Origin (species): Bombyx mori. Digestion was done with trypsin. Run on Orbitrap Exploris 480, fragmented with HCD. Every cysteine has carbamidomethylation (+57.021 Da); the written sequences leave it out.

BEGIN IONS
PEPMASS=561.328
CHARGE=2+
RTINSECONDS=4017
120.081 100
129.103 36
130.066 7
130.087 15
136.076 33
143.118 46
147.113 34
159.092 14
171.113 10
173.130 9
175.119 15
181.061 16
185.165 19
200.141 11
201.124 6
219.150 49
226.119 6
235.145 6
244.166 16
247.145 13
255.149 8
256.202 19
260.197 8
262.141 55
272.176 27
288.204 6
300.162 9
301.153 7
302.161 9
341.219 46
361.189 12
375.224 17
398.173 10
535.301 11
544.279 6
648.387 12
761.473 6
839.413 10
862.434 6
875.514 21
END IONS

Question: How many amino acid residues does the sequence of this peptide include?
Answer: 10 residues in total.

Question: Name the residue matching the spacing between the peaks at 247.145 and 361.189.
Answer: Observed 114.044, residue mass 114.043, matched to asparagine (N).

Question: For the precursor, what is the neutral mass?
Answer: 1120.641 Da, i.e. (m/z − 1.00728) × 2.

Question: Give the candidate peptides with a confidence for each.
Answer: FVNLGIHPPK
Conf.: very high, 99%

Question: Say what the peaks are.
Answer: 147.113: y1, 244.166: y2, 341.219: y3, 648.387: y6, 761.473: y7, 875.514: y8, 247.145: b2, 361.189: b3, 129.103: y1-H2O, 130.087: y1-NH3, 219.150: a2, 143.118: int LG-CO, 171.113: int LG, 120.081: F immonium

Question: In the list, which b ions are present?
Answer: b2 and b3.

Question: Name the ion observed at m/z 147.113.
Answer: What appears at m/z 147.113 is y1, namely the last residue (K), charge 1+.

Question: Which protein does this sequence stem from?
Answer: AAA+ ATPase domain-containing protein (A0A8R2AK78), residues 232 to 241.

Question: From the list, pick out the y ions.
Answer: y1, y2, y3, y6, y7 and y8.